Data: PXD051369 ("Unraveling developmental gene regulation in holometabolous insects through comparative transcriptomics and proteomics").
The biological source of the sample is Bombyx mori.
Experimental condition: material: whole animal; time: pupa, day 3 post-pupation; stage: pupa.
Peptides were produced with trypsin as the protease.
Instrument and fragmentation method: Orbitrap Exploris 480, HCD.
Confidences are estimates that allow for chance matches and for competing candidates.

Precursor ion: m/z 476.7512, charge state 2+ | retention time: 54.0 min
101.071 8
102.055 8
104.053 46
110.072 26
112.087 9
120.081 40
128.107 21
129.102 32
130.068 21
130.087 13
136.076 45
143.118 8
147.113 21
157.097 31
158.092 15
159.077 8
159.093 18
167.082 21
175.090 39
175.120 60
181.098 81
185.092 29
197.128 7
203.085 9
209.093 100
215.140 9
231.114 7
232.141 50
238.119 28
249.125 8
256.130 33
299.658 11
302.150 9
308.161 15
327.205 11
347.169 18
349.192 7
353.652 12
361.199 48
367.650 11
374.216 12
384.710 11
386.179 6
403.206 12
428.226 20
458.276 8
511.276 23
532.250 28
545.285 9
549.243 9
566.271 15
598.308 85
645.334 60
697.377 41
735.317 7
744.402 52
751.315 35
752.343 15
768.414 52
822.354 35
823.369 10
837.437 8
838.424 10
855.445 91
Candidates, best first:
1. PSAVSHQAR, 99%
Modifications: none
Calculated mass: 951.4886 Da
Precursor error: -0.8 ppm
Cleavages seen: 7 of 8
Protein: Putative cuticle protein (BmorCPH7, C0H6G3)
Residues: 141-149
Measured neutral mass: 951.488 Da
Cleavage: one end was not made by the enzyme
Order not fixed by the main ion series: Q7-A8
Labelled peaks: 855.445 is y8, 598.308 is y5, 175.120 is y1, 768.414 is y7, 697.377 is y6, 256.130 is b3, 157.097 is a2, 185.092 is b2, 238.119 is b3-18, 110.072 is Imm-H, 511.276 is y4, 167.082 is b2-18, 428.226 is y8(2+), 158.092 is y1-17, 374.216 is y3, 299.658 is y5(2+), 384.710 is y7(2+), 838.424 is y8-17, 112.087 is Imm-R-17, 837.437 is y8-18, 101.071 is Imm-Q, 349.192 is y6(2+)